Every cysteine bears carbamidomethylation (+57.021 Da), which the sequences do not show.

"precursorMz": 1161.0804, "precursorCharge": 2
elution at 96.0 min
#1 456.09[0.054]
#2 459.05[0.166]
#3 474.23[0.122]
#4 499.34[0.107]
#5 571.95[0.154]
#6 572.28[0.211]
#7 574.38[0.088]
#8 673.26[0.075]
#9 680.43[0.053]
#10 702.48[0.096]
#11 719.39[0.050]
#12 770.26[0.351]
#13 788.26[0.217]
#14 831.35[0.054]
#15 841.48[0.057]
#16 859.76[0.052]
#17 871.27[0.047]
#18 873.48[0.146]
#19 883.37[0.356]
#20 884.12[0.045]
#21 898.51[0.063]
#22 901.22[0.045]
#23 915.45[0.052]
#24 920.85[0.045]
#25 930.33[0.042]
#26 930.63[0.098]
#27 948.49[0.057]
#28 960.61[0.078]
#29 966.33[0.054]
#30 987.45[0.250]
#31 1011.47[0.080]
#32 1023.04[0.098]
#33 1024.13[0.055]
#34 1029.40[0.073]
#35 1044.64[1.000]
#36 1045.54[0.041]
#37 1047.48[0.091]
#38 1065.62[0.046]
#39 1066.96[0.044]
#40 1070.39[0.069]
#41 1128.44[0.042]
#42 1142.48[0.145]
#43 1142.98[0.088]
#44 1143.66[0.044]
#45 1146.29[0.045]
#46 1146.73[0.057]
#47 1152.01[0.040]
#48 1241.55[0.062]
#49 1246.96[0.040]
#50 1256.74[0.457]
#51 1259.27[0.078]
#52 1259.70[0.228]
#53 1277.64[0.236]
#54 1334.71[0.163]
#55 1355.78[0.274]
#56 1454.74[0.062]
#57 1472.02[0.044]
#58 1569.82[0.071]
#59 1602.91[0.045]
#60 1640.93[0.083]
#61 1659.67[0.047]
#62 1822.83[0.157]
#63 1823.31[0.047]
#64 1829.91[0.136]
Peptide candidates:
#1 STSSEPYDVVVIGGGPGGYPAAIK (prob. 99%)
Formula: C104H161N25O35; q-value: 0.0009; Protein match: Dihydrolipoyl dehydrogenase (AB1Y20_007235, A0AB34ITY1); Taxon: Prymnesium parvum; Specificity: one end was not made by the enzyme
Peaks accounted for: 499.34 -> y5; 719.39 -> y7 +GY; 873.48 -> y9 +PG; 930.63 -> y10 +G; 987.45 -> y11 +G; 1044.64 -> y12 +G; 1256.74 -> y14 +VI; 1355.78 -> y15 +V; 1454.74 -> y16 +V; 1569.82 -> y17 +D; 1829.91 -> y19 +PY; 915.45 -> y19²⁺; 1066.96 -> y22²⁺ +SSE; 966.33 -> b9; 1065.62 -> b10 +V; 1277.64 -> b12 +VI; 1334.71 -> b13 +G; 1602.91 -> b17; 1659.67 -> b18 +G; 1822.83 -> b19 +Y; 702.48 -> y7-NH3; 474.23 -> b5-H2O; 572.28 -> b6-NH3; 948.49 -> b9-H2O; 1047.48 -> b10-H2O; 1259.70 -> b12-H2O; 1152.01 -> prec-H2O²⁺; 1045.54 -> y12 iso1

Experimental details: Origin (species): Prymnesium parvum. Sample details: strain: 12B1; material: lyophilized cell pellet; extract: tryptic peptides (urea/SDS lysate). Digestion protease: trypsin. The mass spectrometer used was Orbitrap Fusion, with CID as the fragmentation method. Fragment tolerance: 0.5 m/z.